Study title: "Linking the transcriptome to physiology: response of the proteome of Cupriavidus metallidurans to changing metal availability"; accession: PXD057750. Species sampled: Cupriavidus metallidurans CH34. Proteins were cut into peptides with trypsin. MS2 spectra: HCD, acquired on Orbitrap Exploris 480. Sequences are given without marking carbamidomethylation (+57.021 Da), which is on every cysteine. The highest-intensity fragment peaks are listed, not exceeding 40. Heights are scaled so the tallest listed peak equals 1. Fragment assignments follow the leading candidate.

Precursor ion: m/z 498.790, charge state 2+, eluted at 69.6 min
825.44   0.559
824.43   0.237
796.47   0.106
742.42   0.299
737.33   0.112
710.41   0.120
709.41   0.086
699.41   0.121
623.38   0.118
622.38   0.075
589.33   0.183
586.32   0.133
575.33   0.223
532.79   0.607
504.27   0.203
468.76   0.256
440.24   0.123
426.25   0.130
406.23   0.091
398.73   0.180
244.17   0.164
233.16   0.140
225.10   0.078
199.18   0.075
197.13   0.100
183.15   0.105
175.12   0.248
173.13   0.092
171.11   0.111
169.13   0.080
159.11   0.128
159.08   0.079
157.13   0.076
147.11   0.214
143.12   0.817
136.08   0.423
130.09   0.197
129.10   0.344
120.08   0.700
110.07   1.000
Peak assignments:
147.11  y1
244.17  y2
586.32  y6
699.41  y7
398.73  y8++
129.10  y1-H2O
130.09  y1-NH3
173.13  a2
Sequence: LSPLDGIGPK
Assignment confidence: highly likely, 90%
Not ruled out: none
Modifications: none
Molecular formula: C45H77N11O14
Theoretical neutral mass: 995.5651 Da
Bond coverage: 5 of 9
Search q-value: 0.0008
Source protein: Recombination protein RecR (recR, Q1LLH0)
Protein positions: 113-122
Protein's organism: Cupriavidus metallidurans
Measured neutral mass: 995.565 Da